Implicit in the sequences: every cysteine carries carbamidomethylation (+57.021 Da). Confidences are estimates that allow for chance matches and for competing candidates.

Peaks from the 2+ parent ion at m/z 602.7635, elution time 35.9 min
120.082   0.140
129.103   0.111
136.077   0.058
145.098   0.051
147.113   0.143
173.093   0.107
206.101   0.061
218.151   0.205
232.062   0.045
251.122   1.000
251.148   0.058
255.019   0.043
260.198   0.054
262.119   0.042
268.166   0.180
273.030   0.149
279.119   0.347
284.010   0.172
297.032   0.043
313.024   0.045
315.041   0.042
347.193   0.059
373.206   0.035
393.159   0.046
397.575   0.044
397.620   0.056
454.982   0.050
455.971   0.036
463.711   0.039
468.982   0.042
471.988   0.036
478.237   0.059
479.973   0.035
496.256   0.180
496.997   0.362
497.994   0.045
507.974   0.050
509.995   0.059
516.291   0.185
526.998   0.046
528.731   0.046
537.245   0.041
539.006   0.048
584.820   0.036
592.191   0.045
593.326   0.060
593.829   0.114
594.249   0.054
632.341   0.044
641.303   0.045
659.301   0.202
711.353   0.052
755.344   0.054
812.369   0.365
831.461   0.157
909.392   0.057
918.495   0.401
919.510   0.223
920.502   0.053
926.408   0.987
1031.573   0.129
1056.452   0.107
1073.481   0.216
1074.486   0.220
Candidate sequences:
#1 MFNGNYMEAK: 0.99
Chemical formula: C52H77N13O16S2; Monoisotopic mass: 1203.5053 Da; Mass error: +6.0 ppm; Explained intensity: 53%; Source protein: Rho-related BTB domain-containing protein 3 (RHOBTB3, O94955); Residues: 448-457; Organism: Homo sapiens; Residues the ladder does not order: none
Peak labels:
147.113: y1
218.151: y2
347.193: y3
478.237: y4
641.303: y5
755.344: y6
812.369: y7
926.408: y8
463.711: y8^2
1073.481: y9
537.245: y9^2
279.119: b2
393.159: b3
129.103: y1-H2O
909.392: y8-NH3
1056.452: y9-NH3
528.731: y9-NH3^2
251.122: a2
594.249: parent-NH3^2
262.119: internal FN
120.082: imm. F
136.077: imm. Y
1074.486: y9 13C

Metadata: Source organism: Homo sapiens. Fragmentation used: HCD.